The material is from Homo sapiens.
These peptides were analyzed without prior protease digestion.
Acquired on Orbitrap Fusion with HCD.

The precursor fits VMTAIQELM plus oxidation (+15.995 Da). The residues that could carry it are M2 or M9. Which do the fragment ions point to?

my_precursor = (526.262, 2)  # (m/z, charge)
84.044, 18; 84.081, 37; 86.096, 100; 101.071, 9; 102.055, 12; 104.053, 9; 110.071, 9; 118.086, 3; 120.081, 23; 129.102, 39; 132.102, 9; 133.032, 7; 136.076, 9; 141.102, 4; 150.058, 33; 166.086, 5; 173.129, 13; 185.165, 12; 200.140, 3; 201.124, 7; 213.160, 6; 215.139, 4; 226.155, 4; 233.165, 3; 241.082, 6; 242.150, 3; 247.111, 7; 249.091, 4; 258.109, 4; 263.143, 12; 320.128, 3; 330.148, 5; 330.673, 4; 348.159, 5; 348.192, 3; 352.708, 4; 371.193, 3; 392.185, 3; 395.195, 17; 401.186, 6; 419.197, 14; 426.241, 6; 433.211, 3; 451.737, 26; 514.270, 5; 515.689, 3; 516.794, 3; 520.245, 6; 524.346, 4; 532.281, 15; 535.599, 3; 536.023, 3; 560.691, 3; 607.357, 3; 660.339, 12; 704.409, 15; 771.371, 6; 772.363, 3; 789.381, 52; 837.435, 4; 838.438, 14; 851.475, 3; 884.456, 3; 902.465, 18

Ion(s) y1 at 150.058, b7 at 789.381 and b8 at 902.465: match for M2, no match for M9. With the modification at M2, the peptide reads VM[+15.9949]TAIQELM.

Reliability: very strong, 99%
Assigned peaks: {"150.058": "y1", "263.143": "y2", "392.185": "y3", "520.245": "y4", "247.111": "b2", "348.159": "b3", "419.197": "b4", "532.281": "b5", "660.339": "b6", "789.381": "b7", "902.465": "b8", "330.148": "b3-H2O", "401.186": "b4-H2O", "514.270": "b5-H2O", "771.371": "b7-H2O", "884.456": "b8-H2O", "242.150": "int IQ", "249.091": "int M[+15.9949]T", "258.109": "int QE", "320.128": "int M[+15.9949]TA", "371.193": "int IQE", "433.211": "int M[+15.9949]TAI", "84.044": "Imm-E-H2O", "86.096": "Imm-L/I", "101.071": "Imm-Q", "102.055": "Imm-E", "104.053": "Imm-M"}